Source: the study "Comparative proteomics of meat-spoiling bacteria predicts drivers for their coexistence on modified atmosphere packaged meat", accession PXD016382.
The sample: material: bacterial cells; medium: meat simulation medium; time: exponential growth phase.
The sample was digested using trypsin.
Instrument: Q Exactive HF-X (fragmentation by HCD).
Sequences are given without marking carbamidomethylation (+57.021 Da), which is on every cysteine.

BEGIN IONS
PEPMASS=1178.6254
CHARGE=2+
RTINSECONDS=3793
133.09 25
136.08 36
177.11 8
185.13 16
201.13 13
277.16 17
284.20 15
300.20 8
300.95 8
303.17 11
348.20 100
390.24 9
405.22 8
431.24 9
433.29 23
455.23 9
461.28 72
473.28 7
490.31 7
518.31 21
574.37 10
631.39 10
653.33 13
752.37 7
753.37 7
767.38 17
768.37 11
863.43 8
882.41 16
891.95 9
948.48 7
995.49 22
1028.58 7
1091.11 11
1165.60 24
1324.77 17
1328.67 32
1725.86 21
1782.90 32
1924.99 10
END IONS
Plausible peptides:
  ALYLIGPSNVYGILDNGSNTFK: 0.99
Calculated mass: 2355.2111 Da
Precursor error: +10.7 ppm
Cleavages seen: 11 of 21
Taxon: Carnobacterium divergens
Residues whose order the peaks leave open: A1-L2, P7-V10, G12-I13, G17-K22
Peak identities:
mz,ion
653.33,y6
767.38,y7
882.41,y8
995.49,y9
1165.60,y11
1328.67,y12
1725.86,y16
863.43,y16 2+
1782.90,y17
891.95,y17 2+
948.48,y18 2+
185.13,b2
348.20,b3
461.28,b4
574.37,b5
631.39,b6
1028.58,b10
277.16,y2-NH3
433.29,a4
284.20,internal LIG
390.24,internal LYL
136.08,imm(Y)